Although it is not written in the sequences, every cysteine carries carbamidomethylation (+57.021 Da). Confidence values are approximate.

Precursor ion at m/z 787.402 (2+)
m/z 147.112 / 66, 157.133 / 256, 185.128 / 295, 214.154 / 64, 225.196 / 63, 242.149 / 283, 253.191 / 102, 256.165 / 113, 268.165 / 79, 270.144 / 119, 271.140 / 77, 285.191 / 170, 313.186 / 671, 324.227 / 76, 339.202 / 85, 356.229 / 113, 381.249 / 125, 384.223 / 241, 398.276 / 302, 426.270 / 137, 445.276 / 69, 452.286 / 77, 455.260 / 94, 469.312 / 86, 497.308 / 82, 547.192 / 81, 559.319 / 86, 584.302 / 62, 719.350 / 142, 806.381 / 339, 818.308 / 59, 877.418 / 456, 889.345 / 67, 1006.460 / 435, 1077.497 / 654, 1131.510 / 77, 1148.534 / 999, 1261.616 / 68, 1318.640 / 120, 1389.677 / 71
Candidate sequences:
1. ALAGIAAEASCNNAIK (firm, 99%)
Monoisotopic mass: 1572.7930 Da | Intensity explained: 79% | Bonds covered: 12 of 15 | Protein: Outer membrane protein (PBR_0330, D8DXY1) | Residues: 276-291 | Taxon: Segatella baroniae | Measured neutral mass: 1572.789 Da
Ions assigned:
y1	147.112
y4	445.276
y5	559.319
y6	719.350
y7	806.381
y8	877.418
y9	1006.460
y10	1077.497
y11	1148.534
y12	1261.616
y13	1318.640
y14	1389.677
b2	185.128
b3	256.165
b4	313.186
b5	426.270
b6	497.308
y11-17	1131.510
a2	157.133
a4	285.191
a5	398.276
a6	469.312
int LAG	242.149

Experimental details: The sample was sourced from Segatella baroniae B14. Sample details: strain: B14; material: cells; medium: M2-B. The protease here was trypsin. MS2 spectra: HCD, acquired on Q Exactive HF.